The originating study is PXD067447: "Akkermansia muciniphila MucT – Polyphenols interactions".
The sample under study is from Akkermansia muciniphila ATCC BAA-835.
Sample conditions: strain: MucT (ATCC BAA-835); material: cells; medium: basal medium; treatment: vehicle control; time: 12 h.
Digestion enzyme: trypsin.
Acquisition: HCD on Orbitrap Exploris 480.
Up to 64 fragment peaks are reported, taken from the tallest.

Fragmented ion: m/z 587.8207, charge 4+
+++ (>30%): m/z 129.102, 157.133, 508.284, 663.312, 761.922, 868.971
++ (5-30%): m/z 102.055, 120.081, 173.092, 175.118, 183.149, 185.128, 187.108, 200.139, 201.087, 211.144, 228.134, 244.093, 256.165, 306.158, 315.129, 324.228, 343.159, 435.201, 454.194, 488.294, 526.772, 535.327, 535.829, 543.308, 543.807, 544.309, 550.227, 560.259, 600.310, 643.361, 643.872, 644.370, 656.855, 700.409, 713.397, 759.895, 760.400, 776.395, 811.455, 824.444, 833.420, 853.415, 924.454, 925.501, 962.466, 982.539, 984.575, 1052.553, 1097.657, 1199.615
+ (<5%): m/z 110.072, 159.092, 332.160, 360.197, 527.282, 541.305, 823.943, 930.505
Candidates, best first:
* AIAENLDVPLIFKASYDKANR | 0.99
Formula: C106H170N28O32; Mass error: +0.0 ppm; Explained intensity: 66%; Backbone bonds with an ion: 16 of 20; Protein's organism: Akkermansia muciniphila
Peak assignments: 102.055 (Imm-E), 120.081 (Imm-F), 157.133 (a2), 173.092 (int AE-CO), 175.118 (y1), 183.149 (int PL-CO), 185.128 (b2), 200.139 (int KA), 201.087 (int AE), 211.144 (int PL), 228.134 (int NL), 244.093 (int EN), 256.165 (b3), 315.129 (int AEN), 324.228 (int PLI), 343.159 (int NLD), 360.197 (y3), 488.294 (y4), 508.284 (y13³⁺), 526.772 (y9²⁺), 541.305 (y14³⁺), 600.310 (y10²⁺), 656.855 (y11²⁺), 713.397 (y12²⁺), 761.922 (y13²⁺), 811.455 (y14²⁺), 853.415 (y7), 868.971 (y15²⁺), 924.454 (y8), 925.501 (y16²⁺), 982.539 (y17²⁺), 1052.553 (y9), 1199.615 (y10)
Likely also present: LKTKLDVEGILDEMR (3+, m/z 587.33): 306.158 (y2), 435.201 (y3), 550.227 (y4), 663.312 (y5), 776.395 (y6), 833.420 (y7), 962.466 (y8), 984.575 (b9), 1097.657 (b10)